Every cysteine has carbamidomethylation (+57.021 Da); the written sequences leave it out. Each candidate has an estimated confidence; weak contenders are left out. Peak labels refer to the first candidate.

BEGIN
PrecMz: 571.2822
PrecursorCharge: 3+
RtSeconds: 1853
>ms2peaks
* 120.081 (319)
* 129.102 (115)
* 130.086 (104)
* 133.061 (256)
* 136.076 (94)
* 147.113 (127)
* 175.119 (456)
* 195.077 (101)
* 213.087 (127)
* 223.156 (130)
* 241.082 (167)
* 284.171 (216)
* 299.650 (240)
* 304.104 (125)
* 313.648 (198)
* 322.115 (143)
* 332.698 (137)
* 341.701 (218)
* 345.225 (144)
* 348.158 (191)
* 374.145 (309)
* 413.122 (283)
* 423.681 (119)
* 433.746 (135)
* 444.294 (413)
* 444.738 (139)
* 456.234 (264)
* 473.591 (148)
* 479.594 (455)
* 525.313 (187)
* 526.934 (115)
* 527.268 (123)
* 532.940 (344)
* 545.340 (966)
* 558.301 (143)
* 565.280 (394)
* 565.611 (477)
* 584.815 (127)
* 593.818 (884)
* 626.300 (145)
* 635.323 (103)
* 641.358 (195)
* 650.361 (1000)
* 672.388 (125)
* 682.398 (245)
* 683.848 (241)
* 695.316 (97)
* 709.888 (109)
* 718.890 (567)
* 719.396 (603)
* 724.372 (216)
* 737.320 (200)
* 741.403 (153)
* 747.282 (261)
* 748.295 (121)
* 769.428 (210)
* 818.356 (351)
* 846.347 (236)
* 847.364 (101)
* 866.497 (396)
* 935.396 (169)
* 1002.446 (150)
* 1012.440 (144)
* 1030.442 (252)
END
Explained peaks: -
Candidate sequences: none found
Measured neutral mass: 1710.825 Da

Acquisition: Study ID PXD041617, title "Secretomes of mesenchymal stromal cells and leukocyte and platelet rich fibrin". Sampled organism(s): Homo sapiens. The study compares the secreted proteome of human bone marrow mesenchymal stromal cells with that of leukocyte- and platelet-rich fibrin, an established growth-factor therapy, in the context of wound healing and regeneration. Conditioned media from three donors per group were analysed by label-free quantitative proteomics, with an additional pooled sample per group. Recorded for this sample: material: L-PRF conditioned medium; extract: conditioned medium, 3 kDa ultrafiltration. Protease: trypsin. MS2 spectra: HCD, acquired on LTQ Orbitrap Elite.